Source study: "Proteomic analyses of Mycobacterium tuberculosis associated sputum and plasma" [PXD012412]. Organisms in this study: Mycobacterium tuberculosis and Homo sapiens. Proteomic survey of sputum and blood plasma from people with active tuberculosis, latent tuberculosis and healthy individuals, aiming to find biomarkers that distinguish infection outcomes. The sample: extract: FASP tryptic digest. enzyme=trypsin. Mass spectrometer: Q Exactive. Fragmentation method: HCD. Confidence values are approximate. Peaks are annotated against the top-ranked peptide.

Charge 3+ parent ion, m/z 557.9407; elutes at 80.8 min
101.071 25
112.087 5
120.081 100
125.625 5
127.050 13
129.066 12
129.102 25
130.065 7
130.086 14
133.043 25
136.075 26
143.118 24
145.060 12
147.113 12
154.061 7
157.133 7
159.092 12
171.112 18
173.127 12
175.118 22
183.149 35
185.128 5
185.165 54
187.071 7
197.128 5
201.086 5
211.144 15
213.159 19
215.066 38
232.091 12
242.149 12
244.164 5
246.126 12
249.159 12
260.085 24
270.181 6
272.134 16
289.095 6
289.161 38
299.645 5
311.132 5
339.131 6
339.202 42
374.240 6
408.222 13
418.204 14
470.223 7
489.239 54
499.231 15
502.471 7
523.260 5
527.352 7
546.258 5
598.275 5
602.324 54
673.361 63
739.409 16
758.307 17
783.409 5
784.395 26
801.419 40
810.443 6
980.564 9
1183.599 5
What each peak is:
mz,ion
175.118,y1 +R
289.161,y2 +N
418.204,y3 +E
489.239,y4 +A
602.324,y5 +I
673.361,y6 +A
801.419,y7 +Q
260.085,b2 +[Carbamidomethyl]-DS
470.223,b4 +PI
598.275,b5 +Q
758.307,b6 +C[Carbamidomethyl]
272.134,y2-NH3
783.409,y7-H2O
784.395,y7-NH3
339.131,b3-H2O
145.060,a1
232.091,a2
339.202,int. PIQ
499.231,int. PIQC[Carbamidomethyl]
101.071,imm. Q
112.087,imm. R-NH3
133.043,imm. C(cam)
Peptide: [Carbamidomethyl]-DSPIQC[Carbamidomethyl]IQAIAENR (possible, 60%); alternatively D[Carbamidomethyl]SPIQC[Carbamidomethyl]IQAIAENR (unlikely, 15%)